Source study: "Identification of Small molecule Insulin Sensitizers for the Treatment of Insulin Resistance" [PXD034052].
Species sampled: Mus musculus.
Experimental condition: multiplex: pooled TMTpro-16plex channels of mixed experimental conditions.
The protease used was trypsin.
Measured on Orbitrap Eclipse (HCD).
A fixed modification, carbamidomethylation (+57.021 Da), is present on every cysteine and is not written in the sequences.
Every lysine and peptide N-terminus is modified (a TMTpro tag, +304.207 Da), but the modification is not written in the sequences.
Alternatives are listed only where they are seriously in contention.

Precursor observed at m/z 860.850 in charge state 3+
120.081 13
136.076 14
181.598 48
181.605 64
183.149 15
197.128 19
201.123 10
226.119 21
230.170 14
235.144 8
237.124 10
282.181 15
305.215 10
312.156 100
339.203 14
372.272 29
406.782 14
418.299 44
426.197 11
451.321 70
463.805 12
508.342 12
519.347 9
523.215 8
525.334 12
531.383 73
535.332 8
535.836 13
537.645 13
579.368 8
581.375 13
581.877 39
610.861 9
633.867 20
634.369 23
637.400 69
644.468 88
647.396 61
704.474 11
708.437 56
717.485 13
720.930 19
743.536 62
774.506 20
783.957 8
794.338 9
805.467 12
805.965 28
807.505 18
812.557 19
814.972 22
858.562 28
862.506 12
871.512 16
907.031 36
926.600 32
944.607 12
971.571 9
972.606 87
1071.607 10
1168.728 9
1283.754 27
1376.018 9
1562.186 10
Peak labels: imm(Y) 136.076 | internal-PV 197.128 | cleaved tag 305.215 | internal-PVD 312.156 | b1 418.299 | internal-VS[Formyl]NP 426.197 | y1 451.321 | b2 531.383 | y2 637.400 | b3 644.468 | y3 708.437 | b4 743.536 | y4 807.505 | b5 858.562 | a6 944.607 | b6 972.606 | y6 1071.607 | b8 1168.728 | b9 1283.754
Shortlist: {"LLIVS[Formyl]NPVDILTYVAWK": "fairly confident"}
Molecular formula: C111[13C]14H200N22[15N]4O31
Monoisotopic mass: 2579.5224 Da
Intensity explained: 50%
Backbone bonds with an ion: 13 of 16
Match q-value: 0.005
Protein match: L-lactate dehydrogenase A chain (Ldha, P06151)
Species: Mus musculus